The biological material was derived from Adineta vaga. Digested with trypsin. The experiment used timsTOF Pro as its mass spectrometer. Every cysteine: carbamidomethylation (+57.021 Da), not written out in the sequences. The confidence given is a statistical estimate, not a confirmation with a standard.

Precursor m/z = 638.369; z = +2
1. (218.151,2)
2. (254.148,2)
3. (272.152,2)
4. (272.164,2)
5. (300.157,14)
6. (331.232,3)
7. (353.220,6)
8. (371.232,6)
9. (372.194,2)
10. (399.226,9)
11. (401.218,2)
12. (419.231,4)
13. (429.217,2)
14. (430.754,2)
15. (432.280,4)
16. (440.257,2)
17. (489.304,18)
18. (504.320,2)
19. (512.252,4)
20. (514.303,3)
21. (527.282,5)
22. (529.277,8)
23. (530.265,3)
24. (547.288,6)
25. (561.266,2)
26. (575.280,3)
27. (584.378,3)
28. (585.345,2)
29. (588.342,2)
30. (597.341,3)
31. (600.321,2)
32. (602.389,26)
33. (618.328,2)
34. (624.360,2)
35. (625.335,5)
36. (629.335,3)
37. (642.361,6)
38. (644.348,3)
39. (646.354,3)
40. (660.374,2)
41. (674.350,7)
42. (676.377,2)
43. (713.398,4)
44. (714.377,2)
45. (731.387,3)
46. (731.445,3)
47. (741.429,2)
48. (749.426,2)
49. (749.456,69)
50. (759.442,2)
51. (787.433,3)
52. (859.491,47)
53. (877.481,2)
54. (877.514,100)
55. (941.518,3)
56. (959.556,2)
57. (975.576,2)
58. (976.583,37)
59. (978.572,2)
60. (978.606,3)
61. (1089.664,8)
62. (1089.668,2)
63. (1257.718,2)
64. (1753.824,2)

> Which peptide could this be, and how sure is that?
1. ADLVQFLGTIAK: confident, 99%

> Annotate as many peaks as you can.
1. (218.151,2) [y2]
2. (254.148,2) [n/a]
3. (272.152,2) [n/a]
4. (272.164,2) [a3]
5. (300.157,14) [b3]
6. (331.232,3) [y3]
7. (353.220,6) [n/a]
8. (371.232,6) [a4]
9. (372.194,2) [n/a]
10. (399.226,9) [b4]
11. (401.218,2) [n/a]
12. (419.231,4) [int. FLGT]
13. (429.217,2) [n/a]
14. (430.754,2) [y8-NH3++]
15. (432.280,4) [y4]
16. (440.257,2) [n/a]
17. (489.304,18) [y5]
18. (504.320,2) [n/a]
19. (512.252,4) [n/a]
20. (514.303,3) [n/a]
21. (527.282,5) [b5]
22. (529.277,8) [n/a]
23. (530.265,3) [n/a]
24. (547.288,6) [n/a]
25. (561.266,2) [n/a]
26. (575.280,3) [n/a]
27. (584.378,3) [y6-H2O]
28. (585.345,2) [n/a]
29. (588.342,2) [n/a]
30. (597.341,3) [n/a]
31. (600.321,2) [n/a]
32. (602.389,26) [y6]
33. (618.328,2) [n/a]
34. (624.360,2) [n/a]
35. (625.335,5) [n/a]
36. (629.335,3) [n/a]
37. (642.361,6) [n/a]
38. (644.348,3) [n/a]
39. (646.354,3) [a6]
40. (660.374,2) [n/a]
41. (674.350,7) [b6]
42. (676.377,2) [n/a]
43. (713.398,4) [n/a]
44. (714.377,2) [n/a]
45. (731.387,3) [n/a]
46. (731.445,3) [y7-H2O]
47. (741.429,2) [n/a]
48. (749.426,2) [n/a]
49. (749.456,69) [y7]
50. (759.442,2) [a7]
51. (787.433,3) [b7]
52. (859.491,47) [n/a]
53. (877.481,2) [n/a]
54. (877.514,100) [y8]
55. (941.518,3) [n/a]
56. (959.556,2) [y9-NH3]
57. (975.576,2) [n/a]
58. (976.583,37) [y9]
59. (978.572,2) [n/a]
60. (978.606,3) [n/a]
61. (1089.664,8) [n/a]
62. (1089.668,2) [y10]
63. (1257.718,2) [n/a]
64. (1753.824,2) [n/a]

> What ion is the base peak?
It is y8 at m/z 877.514: the last 8 residues (QFLGTIAK), charge 1+.

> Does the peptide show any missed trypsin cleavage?
No, none.

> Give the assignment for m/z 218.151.
The ion observed at m/z 218.151 is y2. It represents the last 2 residues (AK), charge 1+.

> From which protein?
Histidine kinase/HSP90-like ATPase domain-containing protein (EDS130_LOCUS9389, A0A813Z1U4, Adineta ricciae), residues 165 to 176; it is shared, with other genes numbering 2.